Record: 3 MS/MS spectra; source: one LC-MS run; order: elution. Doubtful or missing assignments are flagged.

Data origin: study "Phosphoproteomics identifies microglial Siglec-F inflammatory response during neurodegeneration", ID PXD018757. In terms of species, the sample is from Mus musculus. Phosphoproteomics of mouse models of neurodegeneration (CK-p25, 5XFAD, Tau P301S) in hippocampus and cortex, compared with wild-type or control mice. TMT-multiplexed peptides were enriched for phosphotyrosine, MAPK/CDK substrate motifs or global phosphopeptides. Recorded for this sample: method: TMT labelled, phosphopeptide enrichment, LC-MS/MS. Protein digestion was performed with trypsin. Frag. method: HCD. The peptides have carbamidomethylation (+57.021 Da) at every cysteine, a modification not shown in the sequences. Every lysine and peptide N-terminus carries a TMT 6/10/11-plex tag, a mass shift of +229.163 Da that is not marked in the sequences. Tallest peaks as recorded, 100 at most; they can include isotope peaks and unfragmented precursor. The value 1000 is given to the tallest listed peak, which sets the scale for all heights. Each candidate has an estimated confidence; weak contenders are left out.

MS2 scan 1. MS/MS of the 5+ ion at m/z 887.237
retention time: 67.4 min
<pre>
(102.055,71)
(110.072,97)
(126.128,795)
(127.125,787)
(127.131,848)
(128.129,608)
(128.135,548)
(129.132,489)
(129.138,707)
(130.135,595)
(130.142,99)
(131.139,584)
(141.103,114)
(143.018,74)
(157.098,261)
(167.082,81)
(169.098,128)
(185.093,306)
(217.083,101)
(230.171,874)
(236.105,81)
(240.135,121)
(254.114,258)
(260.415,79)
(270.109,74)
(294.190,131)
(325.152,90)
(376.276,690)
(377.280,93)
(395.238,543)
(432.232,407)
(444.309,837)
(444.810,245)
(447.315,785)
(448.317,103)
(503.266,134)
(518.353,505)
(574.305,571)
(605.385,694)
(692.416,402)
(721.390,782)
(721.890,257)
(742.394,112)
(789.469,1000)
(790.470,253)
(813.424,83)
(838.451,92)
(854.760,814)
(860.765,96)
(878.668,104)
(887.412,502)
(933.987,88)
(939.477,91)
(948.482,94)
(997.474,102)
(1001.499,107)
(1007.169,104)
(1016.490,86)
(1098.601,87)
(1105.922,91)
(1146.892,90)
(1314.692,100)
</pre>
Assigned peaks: 102.055 E immonium; 126.128 reporter; 127.125 reporter; 127.131 reporter; 128.129 reporter; 128.135 reporter; 129.132 reporter; 129.138 reporter; 130.135 reporter; 130.142 reporter; 131.139 reporter; 141.103 internal AP-CO; 157.098 internal PS-CO; 167.082 internal PS-H2O; 169.098 internal AP; 185.093 internal PS; 217.083 internal SE; 230.171 cleaved tag; 240.135 internal AAP; 294.190 y4-H2O++; 376.276 y1; 377.280 y1 iso1; 395.238 y6++; 432.232 b2; 447.315 y2; 448.317 y2 iso1; 503.266 b3; 518.353 y3; 574.305 b4; 605.385 y4; 692.416 y5; 721.390 b11-H3PO4++; 721.890 b11-H3PO4++ iso1; 742.394 b6; 789.469 y6; 790.470 y6 iso1; 813.424 b7; 997.474 b9-H3PO4
Putative peptide: SDAAPAAS[Phospho]DSKPSSAEPAPSSKET[Phospho]PAASEAPSSAAK, probability 15%; SDAAPAAS[Phospho]DSKPSSAEPAPSSKETPAAS[Phospho]EAPSSAAK, probability 15%; SDAAPAASDS[Phospho]KPSSAEPAPSSKET[Phospho]PAASEAPSSAAK, probability 10%; SDAAPAASDS[Phospho]KPSSAEPAPSSKETPAAS[Phospho]EAPSSAAK, probability 5%
Same sequence; the site is what is uncertain.
Measured neutral mass: 4431.149 Da

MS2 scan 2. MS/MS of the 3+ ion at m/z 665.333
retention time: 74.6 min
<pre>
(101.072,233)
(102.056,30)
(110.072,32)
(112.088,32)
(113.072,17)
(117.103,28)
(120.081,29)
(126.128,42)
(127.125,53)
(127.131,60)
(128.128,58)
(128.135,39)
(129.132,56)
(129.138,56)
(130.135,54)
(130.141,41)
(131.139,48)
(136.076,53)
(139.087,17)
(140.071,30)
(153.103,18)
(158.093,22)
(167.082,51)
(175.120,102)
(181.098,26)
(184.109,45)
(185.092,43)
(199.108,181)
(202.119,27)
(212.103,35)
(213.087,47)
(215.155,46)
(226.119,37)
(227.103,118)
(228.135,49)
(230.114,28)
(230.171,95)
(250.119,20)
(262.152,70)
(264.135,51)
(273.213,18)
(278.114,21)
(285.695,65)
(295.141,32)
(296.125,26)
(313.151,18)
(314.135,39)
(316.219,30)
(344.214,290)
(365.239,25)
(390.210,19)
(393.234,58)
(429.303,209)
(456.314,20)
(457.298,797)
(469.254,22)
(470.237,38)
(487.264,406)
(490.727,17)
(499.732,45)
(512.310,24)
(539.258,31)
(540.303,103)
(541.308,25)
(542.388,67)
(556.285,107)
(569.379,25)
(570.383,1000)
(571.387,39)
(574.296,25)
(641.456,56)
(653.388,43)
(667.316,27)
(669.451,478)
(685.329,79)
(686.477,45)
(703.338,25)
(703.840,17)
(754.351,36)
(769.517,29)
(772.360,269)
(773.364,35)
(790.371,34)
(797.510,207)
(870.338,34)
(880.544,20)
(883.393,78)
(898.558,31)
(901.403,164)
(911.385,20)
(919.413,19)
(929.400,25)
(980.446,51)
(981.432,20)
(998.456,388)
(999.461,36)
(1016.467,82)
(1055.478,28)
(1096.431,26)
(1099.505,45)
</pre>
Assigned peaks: 101.072 Q immonium; 102.056 E immonium; 112.088 R-NH3 immonium; 126.128 reporter; 127.125 reporter; 127.131 reporter; 128.128 reporter; 128.135 reporter; 129.132 reporter; 129.138 reporter; 130.135 reporter; 130.141 reporter; 131.139 reporter; 158.093 y1-NH3; 167.082 internal SP-H2O; 175.120 y1; 181.098 internal TP-H2O; 185.092 internal SP; 199.108 internal TP; 202.119 internal QT-CO; 212.103 internal QT-H2O; 226.119 internal PQ; 227.103 internal PE; 228.135 internal VQ; 230.114 internal QT; 230.171 cleaved tag; 262.152 y2; 295.141 internal SPQ-H2O; 296.125 internal ESP-H2O; 313.151 internal SPQ; 314.135 internal ESP; 316.219 a1; 344.214 b1; 390.210 y3; 429.303 a2; 457.298 b2; 469.254 y4-H2O; 470.237 y4-NH3; 487.264 y4; 499.732 y9-H3PO4++; 542.388 a3; 556.285 y5-H2O; 570.383 b3; 571.387 b3 iso1; 574.296 y5; 641.456 a4; 669.451 b4; 685.329 y6-H2O; 703.338 y6; 769.517 a5; 772.360 y7-H3PO4; 773.364 y7-H3PO4 iso1; 797.510 b5; 870.338 y7; 880.544 b6-H2O; 898.558 b6; 901.403 y8-H3PO4; 998.456 y9-H3PO4; 999.461 y9-H3PO4 iso1; 1096.431 y9; 1099.505 y10-H3PO4
Putative peptide: NILVQTPES[Phospho]ESPQSR, probability 70%; NILVQTPESES[Phospho]PQSR, probability 25%
Same sequence; the site is what is uncertain.
Source protein: E3 ubiquitin-protein ligase TRIM9 (Trim9, Q8C7M3)
Measured neutral mass: 1992.977 Da

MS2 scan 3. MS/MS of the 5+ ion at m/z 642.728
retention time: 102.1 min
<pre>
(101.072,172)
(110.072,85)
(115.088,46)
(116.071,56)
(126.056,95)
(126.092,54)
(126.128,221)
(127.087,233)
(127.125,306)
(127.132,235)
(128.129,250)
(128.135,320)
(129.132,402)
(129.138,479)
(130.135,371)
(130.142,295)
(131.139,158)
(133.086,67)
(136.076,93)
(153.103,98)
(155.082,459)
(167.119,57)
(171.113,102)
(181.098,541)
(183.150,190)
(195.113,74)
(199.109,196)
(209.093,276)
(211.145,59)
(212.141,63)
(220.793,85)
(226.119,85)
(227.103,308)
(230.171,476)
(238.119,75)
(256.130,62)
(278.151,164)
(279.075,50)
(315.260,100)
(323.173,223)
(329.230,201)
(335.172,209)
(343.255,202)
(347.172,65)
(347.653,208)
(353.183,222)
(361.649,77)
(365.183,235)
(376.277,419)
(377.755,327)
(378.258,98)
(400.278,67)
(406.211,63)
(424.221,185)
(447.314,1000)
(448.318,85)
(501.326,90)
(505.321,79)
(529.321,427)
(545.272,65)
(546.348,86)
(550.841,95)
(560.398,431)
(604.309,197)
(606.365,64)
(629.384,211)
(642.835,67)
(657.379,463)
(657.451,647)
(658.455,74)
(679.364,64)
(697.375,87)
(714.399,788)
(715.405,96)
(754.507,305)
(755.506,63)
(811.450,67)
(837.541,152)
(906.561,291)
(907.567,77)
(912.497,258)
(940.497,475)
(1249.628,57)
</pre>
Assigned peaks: 101.072 Q immonium; 126.128 reporter; 127.087 internal GP-CO; 127.125 reporter; 127.132 reporter; 128.129 reporter; 128.135 reporter; 129.132 reporter; 129.138 reporter; 130.135 reporter; 130.142 reporter; 131.139 reporter; 155.082 internal GP; 167.119 internal PP-CO; 171.113 internal TP-CO; 181.098 internal TP-H2O; 183.150 internal PL-CO; 195.113 internal PP; 199.109 internal TP; 209.093 internal PE-H2O; 211.145 internal PL; 226.119 internal PQ; 227.103 internal PE; 230.171 cleaved tag; 279.075 internal PT[Phospho]; 315.260 a1; 323.173 internal PPQ; 329.230 y4++; 343.255 b1; 376.277 y1; 377.755 y5++; 378.258 y5++ iso1; 400.278 b2; 424.221 internal PPQT; 447.314 y2; 448.318 y2 iso1; 501.326 a3; 529.321 b3; 560.398 y3; 629.384 a4; 657.379 b4; 657.451 y4; 658.455 y4 iso1; 697.375 b5-NH3; 714.399 b5; 715.405 b5 iso1; 754.507 y5; 755.506 y5 iso1; 811.450 b6; 837.541 y6-H3PO4; 912.497 a7; 940.497 b7
Putative peptide: LGEQGPEPGPT[Phospho]PPQTPTPPST[Phospho]PPLAK, probability 30%; LGEQGPEPGPTPPQTPT[Phospho]PPST[Phospho]PPLAK, probability 25%; LGEQGPEPGPTPPQT[Phospho]PTPPST[Phospho]PPLAK, probability 15%; LGEQGPEPGPT[Phospho]PPQTPT[Phospho]PPSTPPLAK, probability 5%
Same sequence; the site is what is uncertain.
Measured neutral mass: 3208.604 Da